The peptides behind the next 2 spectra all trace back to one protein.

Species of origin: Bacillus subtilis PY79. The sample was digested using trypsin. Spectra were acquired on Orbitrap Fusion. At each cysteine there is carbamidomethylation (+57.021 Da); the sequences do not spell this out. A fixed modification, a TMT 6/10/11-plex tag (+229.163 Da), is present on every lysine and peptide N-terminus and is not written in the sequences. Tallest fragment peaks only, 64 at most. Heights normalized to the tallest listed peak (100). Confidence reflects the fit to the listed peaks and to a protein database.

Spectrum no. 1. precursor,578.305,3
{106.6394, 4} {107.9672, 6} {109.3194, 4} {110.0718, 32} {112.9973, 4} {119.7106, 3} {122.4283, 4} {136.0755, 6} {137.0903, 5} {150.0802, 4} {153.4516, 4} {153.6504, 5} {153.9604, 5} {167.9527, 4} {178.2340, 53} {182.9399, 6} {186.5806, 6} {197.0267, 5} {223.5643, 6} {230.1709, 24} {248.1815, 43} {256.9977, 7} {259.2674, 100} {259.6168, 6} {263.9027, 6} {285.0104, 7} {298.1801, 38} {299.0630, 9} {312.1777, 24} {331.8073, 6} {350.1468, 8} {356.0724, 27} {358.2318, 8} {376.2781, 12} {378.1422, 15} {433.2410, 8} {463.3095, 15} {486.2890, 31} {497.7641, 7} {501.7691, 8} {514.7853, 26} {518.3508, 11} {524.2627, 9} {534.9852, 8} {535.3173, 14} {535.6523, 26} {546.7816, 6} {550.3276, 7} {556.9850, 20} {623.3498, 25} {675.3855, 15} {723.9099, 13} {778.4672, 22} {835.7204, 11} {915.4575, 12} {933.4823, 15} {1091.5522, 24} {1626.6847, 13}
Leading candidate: QQHIEEM[+15.9949]ESK - 99%
Assignments: {"immonium H": 110.07, "tag ion": 230.17, "b3^2": 312.18, "b1": 358.23, "y1": 376.28, "b5^2": 433.24, "y2": 463.31, "b2": 486.29, "b6^2": 497.76, "y7-H2O^2": 546.78, "b3": 623.35, "y6-CH4SO": 933.48}

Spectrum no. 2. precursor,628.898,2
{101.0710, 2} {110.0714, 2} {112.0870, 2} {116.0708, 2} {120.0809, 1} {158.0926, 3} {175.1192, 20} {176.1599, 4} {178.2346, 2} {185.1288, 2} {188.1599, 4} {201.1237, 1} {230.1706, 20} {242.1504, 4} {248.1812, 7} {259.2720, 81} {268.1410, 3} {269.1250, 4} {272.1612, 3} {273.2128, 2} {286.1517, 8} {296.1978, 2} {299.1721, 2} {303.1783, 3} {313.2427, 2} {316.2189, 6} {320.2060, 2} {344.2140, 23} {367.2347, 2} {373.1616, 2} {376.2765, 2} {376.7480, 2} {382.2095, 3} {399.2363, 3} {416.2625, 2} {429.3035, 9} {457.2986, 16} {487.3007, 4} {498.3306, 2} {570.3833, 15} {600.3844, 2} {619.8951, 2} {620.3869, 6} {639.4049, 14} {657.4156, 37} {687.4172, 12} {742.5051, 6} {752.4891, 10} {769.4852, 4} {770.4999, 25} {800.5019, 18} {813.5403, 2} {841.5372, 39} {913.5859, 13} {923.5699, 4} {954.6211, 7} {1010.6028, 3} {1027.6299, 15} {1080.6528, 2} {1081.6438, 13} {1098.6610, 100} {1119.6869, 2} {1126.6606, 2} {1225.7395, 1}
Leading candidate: NILSLALQR - 99%
Assignments: {"immonium Q": 101.07, "immonium R-NH3": 112.09, "y1-NH3": 158.09, "y1": 175.12, "LA internal": 185.13, "LS internal": 201.12, "tag ion": 230.17, "LQ internal": 242.15, "SLA internal": 272.16, "y2-NH3": 286.15, "y2": 303.18, "a1": 316.22, "b1": 344.21, "y3-NH3": 399.24, "y3": 416.26, "a2": 429.30, "b2": 457.30, "y4": 487.30, "b3": 570.38, "y5": 600.38, "precursor-H2O^2": 619.90, "precursor-NH3^2": 620.39, "b4-H2O": 639.40, "b4": 657.42, "y6": 687.42, "a5": 742.51, "b5-H2O": 752.49, "b5": 770.50, "y7": 800.50, "a6": 813.54, "b6": 841.54, "y8": 913.59, "b7": 954.62}

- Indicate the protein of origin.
  Ribonuclease Y (rny, O31774).

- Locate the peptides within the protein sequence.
  QQHIEEMESK (123-132), NILSLALQR (192-200).

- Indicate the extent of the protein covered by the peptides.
  Of the 520 residues in the protein, the peptides cover 19, or 4%.